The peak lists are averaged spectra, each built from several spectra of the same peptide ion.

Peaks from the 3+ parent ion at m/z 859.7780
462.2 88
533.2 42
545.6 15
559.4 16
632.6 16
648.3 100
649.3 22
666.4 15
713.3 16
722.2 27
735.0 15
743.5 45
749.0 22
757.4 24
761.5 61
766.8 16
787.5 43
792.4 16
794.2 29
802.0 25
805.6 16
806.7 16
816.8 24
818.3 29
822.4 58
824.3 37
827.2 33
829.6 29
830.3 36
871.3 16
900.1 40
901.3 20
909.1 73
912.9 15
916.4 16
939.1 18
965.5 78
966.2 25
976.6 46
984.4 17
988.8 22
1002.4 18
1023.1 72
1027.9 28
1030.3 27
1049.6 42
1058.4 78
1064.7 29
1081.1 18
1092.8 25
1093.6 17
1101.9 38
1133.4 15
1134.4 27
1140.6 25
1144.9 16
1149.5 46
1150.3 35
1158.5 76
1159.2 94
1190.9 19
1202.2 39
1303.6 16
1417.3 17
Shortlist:
1. ISSSYAYKPSFVLASSQLDASISR (very likely, 90%)
Modified residues: none | Chemical formula: C115H181N29O38 | Matched intensity: 48% | Protein: Protein cft1 (cft1, O74733) | Protein's organism: Schizosaccharomyces pombe | Residues the ladder does not order: S2-L13, A14-S15, S16-Q17, S21-I22
Peak annotations: y6 at 648.3 | y4 at 462.2 | b18++ at 965.5 | b20++ at 1058.4 | b22++ at 1158.5 | b17++ at 909.1 | b19++ at 1023.1 | y7 at 761.5 | y23+++ at 822.4 | y9 at 976.6 | b20-H2O++ at 1049.6 | y5 at 533.2 | b23++ at 1202.2 | y20++ or b21++ at 1101.9 | y11 at 1134.4 | b13++ at 722.2 | y6 M+1 at 649.3 | b14-H2O++ at 749.0 | b13-H2O++ at 713.3 | b15-H2O++ at 792.4

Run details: Sample origin: Schizosaccharomyces pombe. Method used for fragmentation: CID. MS2 resolution: low (0.5 m/z tolerance).